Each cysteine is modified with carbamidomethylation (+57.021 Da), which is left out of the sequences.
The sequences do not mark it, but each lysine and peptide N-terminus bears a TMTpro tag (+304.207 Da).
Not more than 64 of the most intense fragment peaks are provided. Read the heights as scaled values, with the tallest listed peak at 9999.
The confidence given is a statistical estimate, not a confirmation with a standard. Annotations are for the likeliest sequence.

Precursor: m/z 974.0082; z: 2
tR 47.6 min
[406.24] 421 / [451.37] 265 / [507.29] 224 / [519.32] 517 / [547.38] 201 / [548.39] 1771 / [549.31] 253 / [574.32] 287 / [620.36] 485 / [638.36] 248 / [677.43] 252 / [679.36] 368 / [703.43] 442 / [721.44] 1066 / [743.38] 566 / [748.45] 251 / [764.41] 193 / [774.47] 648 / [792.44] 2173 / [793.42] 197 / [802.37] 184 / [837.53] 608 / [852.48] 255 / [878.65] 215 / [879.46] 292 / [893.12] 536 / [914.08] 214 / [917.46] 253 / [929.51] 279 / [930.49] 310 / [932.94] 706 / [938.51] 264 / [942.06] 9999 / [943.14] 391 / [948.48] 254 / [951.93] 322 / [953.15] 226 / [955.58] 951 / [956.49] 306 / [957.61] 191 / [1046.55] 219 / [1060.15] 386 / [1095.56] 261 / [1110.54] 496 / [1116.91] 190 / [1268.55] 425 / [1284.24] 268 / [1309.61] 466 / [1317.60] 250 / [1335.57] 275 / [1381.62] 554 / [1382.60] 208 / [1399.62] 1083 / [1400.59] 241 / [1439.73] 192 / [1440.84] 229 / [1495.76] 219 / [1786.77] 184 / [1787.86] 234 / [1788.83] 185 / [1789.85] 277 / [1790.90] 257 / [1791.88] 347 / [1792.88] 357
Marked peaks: 451.37 y1, 548.39 y2, 679.36 y3, 837.53 y5, 1095.56 y7, 1309.61 y9, 1495.76 y11, 748.45 y11(2+), 638.36 b3, 852.48 b5, 1110.54 b7, 1268.55 b9, 1399.62 b10, 948.48 y6-H2O, 620.36 b3-H2O, 721.44 b4-H2O, 1381.62 b10-H2O, 549.31 y2 isotope, 1400.59 b10 isotope
Match: M[Oxidation]ADTIEEGTMPK [confident, 99%]
Chemical formula: C70[13C]14H141N15[15N]4O28S2 | Calculated monoisotopic mass: 1945.9986 Da | Mass error: +1.7 ppm | Backbone bonds with an ion: 7 of 11 | Protein match: Guanine nucleotide-binding protein G(t) subunit alpha-1 (GNAT1, P11488) | Specificity: one end was not made by the enzyme | Residues whose order the peaks leave open: A2-D3, T4-I5, G8-T9

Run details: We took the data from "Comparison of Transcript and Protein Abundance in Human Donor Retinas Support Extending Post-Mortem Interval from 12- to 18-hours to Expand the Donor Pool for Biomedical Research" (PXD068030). The sample under study is from Homo sapiens. Sample conditions: material: retina (macular punch inferior to fovea); mixed in multiplex: post-mortem interval 12 h and 18 h, 7 donors; fraction: high pH fraction 20% acetonitrile. Proteins were proteolysed with trypsin. Fragmentation by CID; spectra measured on Orbitrap Eclipse. The fragment scans are low resolution (about ±0.5 m/z).